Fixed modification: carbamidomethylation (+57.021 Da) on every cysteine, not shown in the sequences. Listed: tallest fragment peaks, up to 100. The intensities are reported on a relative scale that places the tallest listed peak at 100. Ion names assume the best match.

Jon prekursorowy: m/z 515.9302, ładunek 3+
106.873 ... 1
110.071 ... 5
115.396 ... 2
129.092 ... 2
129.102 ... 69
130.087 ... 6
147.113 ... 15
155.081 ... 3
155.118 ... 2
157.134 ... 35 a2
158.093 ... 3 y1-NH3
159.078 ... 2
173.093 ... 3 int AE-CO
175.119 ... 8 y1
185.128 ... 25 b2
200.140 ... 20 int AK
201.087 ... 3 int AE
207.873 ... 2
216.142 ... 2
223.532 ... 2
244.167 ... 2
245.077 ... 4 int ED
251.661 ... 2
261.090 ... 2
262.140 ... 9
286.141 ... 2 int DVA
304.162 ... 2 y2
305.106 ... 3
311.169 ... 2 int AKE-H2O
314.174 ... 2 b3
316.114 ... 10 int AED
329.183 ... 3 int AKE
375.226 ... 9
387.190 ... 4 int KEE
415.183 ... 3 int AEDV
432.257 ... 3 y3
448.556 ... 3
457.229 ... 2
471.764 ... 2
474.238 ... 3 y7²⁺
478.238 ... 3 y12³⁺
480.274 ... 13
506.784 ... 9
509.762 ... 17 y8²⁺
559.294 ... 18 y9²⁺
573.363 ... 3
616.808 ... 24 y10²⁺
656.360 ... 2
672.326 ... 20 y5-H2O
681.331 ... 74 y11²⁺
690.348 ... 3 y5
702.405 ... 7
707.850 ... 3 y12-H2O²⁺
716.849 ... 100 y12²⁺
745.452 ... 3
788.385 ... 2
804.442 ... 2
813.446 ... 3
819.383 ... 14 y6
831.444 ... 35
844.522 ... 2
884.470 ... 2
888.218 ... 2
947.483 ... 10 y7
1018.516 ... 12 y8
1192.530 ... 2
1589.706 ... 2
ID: IAEDVAKEEEKER
Assignment confidence: firm, 99%
Modifications: none
Formula: C64H108N18O26
Backbone bonds with an ion: 11 of 12
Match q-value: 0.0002
Source protein: Ferritin (PSYICH_LOCUS2826, A0A9P0CJ53)
Location: 121-133
Protein's organism: Psylliodes chrysocephalus
Residues the ladder does not order: none

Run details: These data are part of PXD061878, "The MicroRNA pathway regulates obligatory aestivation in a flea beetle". Species sampled: Psylliodes chrysocephalus. Conditions of this sample: material: whole body, adult females (pool of 4). Digestion: trypsin. Acquisition details: instrument Q Exactive, fragmentation HCD.